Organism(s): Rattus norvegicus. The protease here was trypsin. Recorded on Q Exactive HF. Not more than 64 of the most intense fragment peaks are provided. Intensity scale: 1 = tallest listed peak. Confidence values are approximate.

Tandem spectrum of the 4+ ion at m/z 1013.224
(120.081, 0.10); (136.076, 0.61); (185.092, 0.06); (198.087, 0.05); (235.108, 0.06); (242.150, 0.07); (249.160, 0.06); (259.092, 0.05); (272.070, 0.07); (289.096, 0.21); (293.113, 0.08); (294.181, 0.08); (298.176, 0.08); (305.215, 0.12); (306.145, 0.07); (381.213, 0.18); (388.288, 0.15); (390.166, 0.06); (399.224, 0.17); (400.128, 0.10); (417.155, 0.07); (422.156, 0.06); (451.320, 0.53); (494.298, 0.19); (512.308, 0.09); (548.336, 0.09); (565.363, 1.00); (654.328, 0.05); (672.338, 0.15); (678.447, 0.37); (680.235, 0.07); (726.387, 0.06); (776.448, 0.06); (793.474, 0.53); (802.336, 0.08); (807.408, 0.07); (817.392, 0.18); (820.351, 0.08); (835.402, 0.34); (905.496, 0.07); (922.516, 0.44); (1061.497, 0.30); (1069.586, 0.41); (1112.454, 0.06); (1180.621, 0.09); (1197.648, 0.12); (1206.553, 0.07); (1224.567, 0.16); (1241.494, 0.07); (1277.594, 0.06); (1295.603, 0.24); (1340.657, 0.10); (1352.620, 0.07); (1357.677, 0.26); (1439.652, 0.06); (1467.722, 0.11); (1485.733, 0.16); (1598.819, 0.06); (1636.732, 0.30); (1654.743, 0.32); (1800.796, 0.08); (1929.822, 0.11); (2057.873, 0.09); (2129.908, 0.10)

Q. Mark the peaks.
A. y1 451.320; y2 565.363; y3 678.447; y4 793.474; y5 922.516; y6 1069.586; y7 1197.648; y8 1357.677; y9 1485.733; y10 1598.819; b2 185.092; b3 298.176; b4 399.224; b5 512.308; b6 672.338; b7 835.402; b9 1061.497; b10 1224.567; b11 1295.603; b12 1352.620; b13 1439.652; b15 1654.743; y2-17 548.336; y4-17 776.448; y5-17 905.496; y7-17 1180.621; y8-17 1340.657; y9-18 1467.722; b4-18 381.213; b5-18 494.298; b6-18 654.328; b7-18 817.392; b10-18 1206.553; b11-18 1277.594; b15-18 1636.732; b17-17 1929.822; b18-18 2057.873; b19-17 2129.908; a7 807.408; int YA 235.108; int IQ 242.150; int EE 259.092; int QC(+57.02) 289.096; int EY 293.113; int AAY 306.145; int YPE 390.166; int QC(+57.02)Q 417.155; int YEE 422.156; imm(F) 120.081; imm(Y) 136.076; intact tag 305.215

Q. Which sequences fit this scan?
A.
#1 SPLTIC(+57.02)YPEYAGSNTYEEAAAYIQC(+57.02)QFEDLNK(+304.21) (prob. 99%)

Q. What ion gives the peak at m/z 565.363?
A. m/z 565.363 is due to y2, that is, the last 2 residues (NK), charge 1+.

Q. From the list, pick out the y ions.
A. y1, y2, y3, y4, y5, y6, y7, y8, y9 and y10.